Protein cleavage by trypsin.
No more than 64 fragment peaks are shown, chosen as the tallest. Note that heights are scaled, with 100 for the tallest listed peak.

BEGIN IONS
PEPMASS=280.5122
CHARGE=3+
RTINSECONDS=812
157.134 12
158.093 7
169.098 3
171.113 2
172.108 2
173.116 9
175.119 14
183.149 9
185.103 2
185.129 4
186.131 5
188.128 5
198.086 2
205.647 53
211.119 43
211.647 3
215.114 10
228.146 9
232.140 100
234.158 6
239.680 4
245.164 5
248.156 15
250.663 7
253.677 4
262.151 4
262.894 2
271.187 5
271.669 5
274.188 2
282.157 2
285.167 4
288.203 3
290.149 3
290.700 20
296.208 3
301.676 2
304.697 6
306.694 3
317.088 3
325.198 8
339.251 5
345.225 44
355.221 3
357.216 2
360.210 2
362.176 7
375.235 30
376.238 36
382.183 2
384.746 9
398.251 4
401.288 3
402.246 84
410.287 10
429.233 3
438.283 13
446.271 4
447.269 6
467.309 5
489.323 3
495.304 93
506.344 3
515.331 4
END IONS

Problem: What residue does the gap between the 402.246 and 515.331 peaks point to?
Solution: Gap: 113.085 | Match: leucine or isoleucine (L/I) | Residue mass: 113.084

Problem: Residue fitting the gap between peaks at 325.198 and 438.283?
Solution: The peaks are 113.085 apart, matching leucine or isoleucine (L/I) with residue mass 113.084.

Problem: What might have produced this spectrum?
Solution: ARPLGLGR
Assignment confidence: almost certain

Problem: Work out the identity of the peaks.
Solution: 158.093 [y1-NH3] | 171.113 [int LG] | 173.116 [y3 2+] | 175.119 [y1] | 211.119 [b2-NH3] | 215.114 [y2-NH3] | 228.146 [b2] | 232.140 [y2] | 248.156 [b5 2+] | 304.697 [b6 2+] | 306.694 [y6 2+] | 325.198 [b3] | 345.225 [y3] | 384.746 [y7 2+] | 402.246 [y4] | 410.287 [a4] | 438.283 [b4] | 467.309 [a5] | 495.304 [b5] | 515.331 [y5]

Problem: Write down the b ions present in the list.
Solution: b2, b3, b4, b5 and b6.

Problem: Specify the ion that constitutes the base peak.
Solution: Ion y2 is the peak at m/z 232.140: the last 2 residues (GR), charge 1+.

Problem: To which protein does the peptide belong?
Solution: Chorein N-terminal domain-containing protein (TGME49_291180, S8F0C5), residues 2372 to 2379.

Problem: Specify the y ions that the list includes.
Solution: y1, y2, y3, y4, y5, y6 and y7.